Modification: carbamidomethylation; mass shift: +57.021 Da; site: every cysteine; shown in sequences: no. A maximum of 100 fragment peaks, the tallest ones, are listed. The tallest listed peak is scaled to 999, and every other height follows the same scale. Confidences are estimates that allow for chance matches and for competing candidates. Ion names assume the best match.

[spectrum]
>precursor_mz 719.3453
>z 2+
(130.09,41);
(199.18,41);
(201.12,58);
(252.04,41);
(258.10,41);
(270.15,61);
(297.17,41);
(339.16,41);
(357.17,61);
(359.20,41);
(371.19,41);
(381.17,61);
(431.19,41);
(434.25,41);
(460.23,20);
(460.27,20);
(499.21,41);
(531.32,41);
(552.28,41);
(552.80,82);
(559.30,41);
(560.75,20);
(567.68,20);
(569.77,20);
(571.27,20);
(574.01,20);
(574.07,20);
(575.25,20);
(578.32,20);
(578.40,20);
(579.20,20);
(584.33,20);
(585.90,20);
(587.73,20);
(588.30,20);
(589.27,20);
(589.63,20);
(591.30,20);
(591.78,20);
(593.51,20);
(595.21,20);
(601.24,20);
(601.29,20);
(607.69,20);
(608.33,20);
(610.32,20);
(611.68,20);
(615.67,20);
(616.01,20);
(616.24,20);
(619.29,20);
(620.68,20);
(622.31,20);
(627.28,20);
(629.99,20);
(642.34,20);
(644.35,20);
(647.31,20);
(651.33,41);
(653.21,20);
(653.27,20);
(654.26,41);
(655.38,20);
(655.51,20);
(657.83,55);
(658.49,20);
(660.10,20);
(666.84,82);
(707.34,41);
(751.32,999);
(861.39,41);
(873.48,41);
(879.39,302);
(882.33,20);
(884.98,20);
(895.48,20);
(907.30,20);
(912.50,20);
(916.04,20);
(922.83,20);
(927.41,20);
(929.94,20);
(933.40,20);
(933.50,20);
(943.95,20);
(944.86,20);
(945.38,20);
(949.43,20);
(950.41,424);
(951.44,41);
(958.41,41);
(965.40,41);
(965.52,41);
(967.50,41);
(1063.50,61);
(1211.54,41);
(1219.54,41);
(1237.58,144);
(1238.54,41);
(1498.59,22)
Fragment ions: [(751.32, "y6+"), (950.41, "y8+"), (879.39, "y7+"), (1237.58, "y11+"), (270.15, "b3-H2O+"), (357.17, "b4-H2O+"), (1063.50, "y9+"), (201.12, "b2+"), (431.19, "y7-H2O++"), (559.30, "b6+"), (654.26, "y5+"), (1219.54, "y11-H2O+"), (619.29, "y11++"), (927.41, "b9-NH3+"), (933.40, "y8-NH3+")]
ID: VTSSLAQPCMTSR
Estimated confidence: 99%
Chemical formula: C57H100N18O21S2
Error: +0.6 ppm
Share of listed intensity explained: 49%
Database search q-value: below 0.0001
Observed mass: 1436.676 Da

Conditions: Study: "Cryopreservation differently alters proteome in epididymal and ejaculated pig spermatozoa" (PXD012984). The sample analysed here came from Sus scrofa domesticus. Sperm pellets extracted in urea/thiourea/CHAPS buffer, cleaned by 1D SDS-PAGE, in-gel trypsin digestion; nanoLC C18 180 min gradient on TripleTOF 5600, data-dependent acquisition for the spectral library and SWATH for quantification. Conditions of this sample: material: spermatozoa. Peptides were generated by digestion with trypsin. Acquisition was done on TripleTOF 5600.